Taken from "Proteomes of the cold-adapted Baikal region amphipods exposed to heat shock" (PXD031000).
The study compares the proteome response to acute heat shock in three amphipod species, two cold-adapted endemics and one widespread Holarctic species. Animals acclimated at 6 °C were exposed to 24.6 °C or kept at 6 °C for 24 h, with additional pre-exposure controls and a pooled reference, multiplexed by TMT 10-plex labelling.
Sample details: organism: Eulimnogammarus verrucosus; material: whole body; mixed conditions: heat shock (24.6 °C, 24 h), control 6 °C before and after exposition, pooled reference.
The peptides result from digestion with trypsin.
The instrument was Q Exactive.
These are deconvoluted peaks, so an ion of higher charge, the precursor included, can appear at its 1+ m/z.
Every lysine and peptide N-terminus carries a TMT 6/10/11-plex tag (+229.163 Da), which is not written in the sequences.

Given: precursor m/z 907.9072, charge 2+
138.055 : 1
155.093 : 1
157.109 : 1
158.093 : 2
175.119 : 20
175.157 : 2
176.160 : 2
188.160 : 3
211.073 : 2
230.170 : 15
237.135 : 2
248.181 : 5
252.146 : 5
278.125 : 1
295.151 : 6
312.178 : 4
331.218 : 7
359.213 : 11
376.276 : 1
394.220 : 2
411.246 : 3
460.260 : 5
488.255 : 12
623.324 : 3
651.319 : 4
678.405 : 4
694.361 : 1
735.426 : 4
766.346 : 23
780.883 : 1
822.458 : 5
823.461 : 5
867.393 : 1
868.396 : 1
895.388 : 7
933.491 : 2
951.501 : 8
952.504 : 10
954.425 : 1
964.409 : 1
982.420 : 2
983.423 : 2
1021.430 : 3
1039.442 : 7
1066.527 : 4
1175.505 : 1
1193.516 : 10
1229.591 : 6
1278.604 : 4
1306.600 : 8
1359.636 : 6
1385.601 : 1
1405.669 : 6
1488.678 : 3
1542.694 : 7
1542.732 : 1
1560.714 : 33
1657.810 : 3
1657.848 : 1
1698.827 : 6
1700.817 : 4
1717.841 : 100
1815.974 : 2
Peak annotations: b1 +E = 359.213 | b2 +E = 488.255 | b3 +Y = 651.319 | b4 +D = 766.346 | b5 +E = 895.388 | b6 +S = 982.420 | b7 +G = 1039.442 | b9 +PG = 1193.516 | b10 +I = 1306.600 | b6-H2O = 964.409 | b7-H2O = 1021.430 | b9-H2O = 1175.505 | a1 = 331.218 | a2 = 460.260 | a3 = 623.324 | a5 = 867.393 | a6 = 954.425 | a10 = 1278.604 | intact tag = 230.170 | a5 isotope = 868.396 | b6 isotope = 983.423
Leading candidate: EEYDESGPGIEYPT
Estimated probability: 0.90
Chemical formula: C77[13C]4H116N15[15N]O31; Precursor error: -5.4 ppm; Matched intensity: 31%; Measured neutral mass: 1813.800 Da; Termini: one end was not made by the enzyme; Stretches of unproven order: P8-G9, E11-T14